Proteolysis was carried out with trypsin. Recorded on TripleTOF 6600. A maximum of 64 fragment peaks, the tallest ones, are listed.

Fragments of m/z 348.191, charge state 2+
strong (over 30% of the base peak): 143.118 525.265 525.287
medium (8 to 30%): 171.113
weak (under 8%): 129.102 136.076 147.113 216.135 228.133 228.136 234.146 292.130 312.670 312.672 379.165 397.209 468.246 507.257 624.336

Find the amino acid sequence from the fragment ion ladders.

The 2+ precursor at m/z 348.191 corresponds to a neutral mass of 694.367 Da.

We read the y series from the C-terminus, starting from water plus a proton (19.018):
y1 147.113: +128.095 = K
y2 234.146: +87.033 = S
y3 397.209: +163.063 = Y
y4 468.246: +71.037 = A
y5 525.265: +57.019 = G
y6 624.336: +99.071 = V
Difference between MH+ and the last y ion: 71.04 = A

b series, read from the N-terminus, starting from a proton (1.007):
b2 171.113: +170.106 = a gap consistent with A + V, or G + L/I
b3 228.133: +57.020 = G

The matched peptide is AVGAYSK, calculated mass 694.365 Da.

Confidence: 99%
Fragment ions: 129.10 [y1-H2O]; 136.08 [immonium Y]; 143.12 [a2]; 147.11 [y1]; 171.11 [b2]; 216.14 [y2-H2O]; 228.13 [b3]; 234.15 [y2]; 292.13 [GAY internal]; 312.67 [y6++]; 379.17 [GAYS internal]; 397.21 [y3]; 468.25 [y4]; 507.26 [y5-H2O]; 525.27 [y5]; 624.34 [y6]